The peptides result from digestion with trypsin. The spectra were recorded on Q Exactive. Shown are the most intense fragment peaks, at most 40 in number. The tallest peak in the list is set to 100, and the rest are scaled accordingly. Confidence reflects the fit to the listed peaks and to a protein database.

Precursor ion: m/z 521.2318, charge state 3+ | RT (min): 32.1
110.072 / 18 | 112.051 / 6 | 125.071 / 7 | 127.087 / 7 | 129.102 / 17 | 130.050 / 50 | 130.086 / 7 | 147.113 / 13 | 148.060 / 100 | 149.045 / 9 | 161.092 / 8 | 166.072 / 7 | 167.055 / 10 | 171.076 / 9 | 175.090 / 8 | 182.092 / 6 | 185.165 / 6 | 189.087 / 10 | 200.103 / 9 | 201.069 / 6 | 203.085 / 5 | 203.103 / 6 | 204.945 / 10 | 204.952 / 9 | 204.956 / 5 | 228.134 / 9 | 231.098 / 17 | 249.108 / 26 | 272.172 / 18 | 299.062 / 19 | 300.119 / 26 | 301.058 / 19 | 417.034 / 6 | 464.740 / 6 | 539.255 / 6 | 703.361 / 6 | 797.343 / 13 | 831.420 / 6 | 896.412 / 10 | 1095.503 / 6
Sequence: GKHTDEEVQAMSTE [90%]
Elemental formula: C62H100N18O27S; Calculated monoisotopic mass: 1560.6726 Da; Intensity explained: 56%; Cleavages seen: 6 of 13; Measured neutral mass: 1560.674 Da
Peak annotations:
mz,ion
148.06,y1
249.11,y2
539.26,b5
797.34,b7
896.41,b8
1095.50,b10
130.05,y1-H2O
231.10,y2-H2O
161.09,int ST-CO
171.08,int ST-H2O
175.09,int AM-CO
189.09,int ST
200.10,int QA
203.09,int AM
228.13,int VQ
110.07,immonium H